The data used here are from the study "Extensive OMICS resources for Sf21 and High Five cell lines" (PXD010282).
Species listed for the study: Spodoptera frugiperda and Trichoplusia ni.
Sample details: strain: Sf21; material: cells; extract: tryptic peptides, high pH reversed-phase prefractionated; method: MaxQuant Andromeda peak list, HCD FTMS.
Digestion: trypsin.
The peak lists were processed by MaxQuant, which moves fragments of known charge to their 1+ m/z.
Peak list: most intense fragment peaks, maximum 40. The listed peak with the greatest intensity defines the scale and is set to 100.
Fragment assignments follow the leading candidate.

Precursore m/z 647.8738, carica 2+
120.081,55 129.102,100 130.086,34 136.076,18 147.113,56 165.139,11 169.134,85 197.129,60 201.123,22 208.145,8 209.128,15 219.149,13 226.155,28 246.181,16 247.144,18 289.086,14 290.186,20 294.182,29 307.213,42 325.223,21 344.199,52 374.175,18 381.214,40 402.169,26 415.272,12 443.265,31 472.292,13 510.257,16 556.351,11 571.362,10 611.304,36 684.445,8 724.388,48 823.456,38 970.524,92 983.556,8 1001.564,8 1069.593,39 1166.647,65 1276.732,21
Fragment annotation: 147.11: y1+ +K; 294.18: y2+ +F; 381.21: y3+ +S; 510.26: y4+ +E; 611.30: y5+ +T; 724.39: y6+ +L; 823.46: y7+ +V; 970.52: y8+ +F; 1069.59: y9+ +V; 1166.65: y10+ +P; 226.16: b2+ +KP; 325.22: b3+ +V; 472.29: b4+ +F; 571.36: b5+ +V; 684.45: b6+ +L; 1001.56: b9+ +TES; 129.10: y1-H2O+; 130.09: y1-NH3+; 208.15: b2-H2O+; 209.13: b2-NH3+; 307.21: b3-H2O+; 983.56: b9-H2O+; 169.13: internal-PV-CO; 197.13: internal-PV; 219.15: internal-VF-CO; 247.14: internal-VF; 344.20: internal-PVF; 443.27: internal-PVFV; 556.35: internal-PVFVL; 120.08: F immonium
Likeliest peptide: KPVFVLTESFK
Assignment confidence: near certain
Modifications: none; Elemental formula: C63H99N13O16; Matched intensity: 86%; Bonds covered: 10 of 10; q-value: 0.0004; Protein: Translation initiation factor eIF2B subunit alpha (LOC118269579, A0A2H1VK25); Residues: 225-235; Residues whose order the peaks leave open: none